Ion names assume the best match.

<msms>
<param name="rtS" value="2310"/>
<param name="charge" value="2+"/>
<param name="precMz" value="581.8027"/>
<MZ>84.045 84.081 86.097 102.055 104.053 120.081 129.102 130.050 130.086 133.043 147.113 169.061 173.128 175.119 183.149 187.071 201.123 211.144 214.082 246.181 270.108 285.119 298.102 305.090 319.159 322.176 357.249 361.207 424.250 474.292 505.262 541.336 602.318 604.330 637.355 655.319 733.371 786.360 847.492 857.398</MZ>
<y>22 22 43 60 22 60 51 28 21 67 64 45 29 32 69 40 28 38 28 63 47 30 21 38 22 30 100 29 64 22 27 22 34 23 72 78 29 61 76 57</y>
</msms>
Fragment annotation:
  147.113 y1 +K
  246.181 y2 +V
  361.207 y3 +D
  474.292 y4 +I
  637.355 y5 +Y
  847.492 y7 +PI
  424.250 y7^2
  187.071 b2 +EG
  129.102 y1-18
  130.086 y1-17
  169.061 b2-18
  298.102 b3-18
  102.055 a1
  505.262 int. IYID
  602.318 int. PIYID
  84.045 immonium E-18
  84.081 immonium K-17
  86.097 immonium L/I
Call: EGEPIYIDVK (high, 99%)
PTMs: none; Elemental formula: C53H83N11O18; Monoisotopic mass: 1161.5918 Da; Precursor mass error: -0.8 ppm; Bond coverage: 7 of 9; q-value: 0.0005; Source protein: non-specific serine/threonine protein kinase (PSYICH_LOCUS4557, A0A9P0CR31); Position in protein: 4359-4368; Taxon: Psylliodes chrysocephalus; Neutral mass: 1161.591 Da; Residues whose order the peaks leave open: E1-G2, P4-I5

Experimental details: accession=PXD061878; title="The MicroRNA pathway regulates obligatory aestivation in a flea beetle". Species: Psylliodes chrysocephalus. Conditions of this sample: material: whole body, adult females (pool of 4). The protein sample was treated with trypsin for digestion. MS/MS on Q Exactive, fragmentation by HCD.